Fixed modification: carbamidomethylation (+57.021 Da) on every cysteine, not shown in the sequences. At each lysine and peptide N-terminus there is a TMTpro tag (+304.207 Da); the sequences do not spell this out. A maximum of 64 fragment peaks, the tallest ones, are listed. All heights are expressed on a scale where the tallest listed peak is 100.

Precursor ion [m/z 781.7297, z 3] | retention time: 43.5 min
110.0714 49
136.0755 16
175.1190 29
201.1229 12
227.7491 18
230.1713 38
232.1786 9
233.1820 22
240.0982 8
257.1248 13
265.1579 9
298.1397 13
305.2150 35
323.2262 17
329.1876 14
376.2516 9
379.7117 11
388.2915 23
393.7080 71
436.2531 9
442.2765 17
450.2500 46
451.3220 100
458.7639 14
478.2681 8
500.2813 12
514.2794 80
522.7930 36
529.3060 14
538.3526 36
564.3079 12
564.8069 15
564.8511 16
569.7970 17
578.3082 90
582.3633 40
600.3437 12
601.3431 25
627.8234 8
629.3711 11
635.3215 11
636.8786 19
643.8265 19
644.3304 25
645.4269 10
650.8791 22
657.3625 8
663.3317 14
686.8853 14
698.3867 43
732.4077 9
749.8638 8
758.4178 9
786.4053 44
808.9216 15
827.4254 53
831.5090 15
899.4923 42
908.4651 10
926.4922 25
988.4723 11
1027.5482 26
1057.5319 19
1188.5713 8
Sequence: HSAGELQQMMVECSK
Conf.: near certain
PTMs: only the fixed ones
Chemical formula: C85[13C]14H165N23[15N]4O31S3
Theoretical neutral mass: 2342.1678 Da
Mass error: -0.2 ppm
Share of listed intensity explained: 63%
Neutral mass: 2342.167 Da
Order not fixed by the main ion series: none
Assignments: 110.0714 H immonium, 257.1248 int QQ, 265.1579 b2++, 305.2150 tag ion, 329.1876 b4++, 393.7080 b5++, 442.2765 b1+, 450.2500 b6++, 451.3220 y1+, 514.2794 b7++, 529.3060 b2+, 538.3526 y2+, 569.7970 b8-NH3++, 578.3082 b8++, 600.3437 b3+, 629.3711 a4+, 635.3215 b9-NH3++, 643.8265 b9++, 644.3304 b9++ 13C, 657.3625 b4+, 698.3867 y3+, 758.4178 a5+, 786.4053 b5+, 827.4254 y4+, 899.4923 b6+, 926.4922 y5+, 1027.5482 b7+, 1057.5319 y6+, 1188.5713 y7+

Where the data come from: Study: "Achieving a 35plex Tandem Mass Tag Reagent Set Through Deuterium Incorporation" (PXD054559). The sample was obtained from Homo sapiens. The sample: material: cells. The protease used was trypsin. Precursors were fragmented using HCD.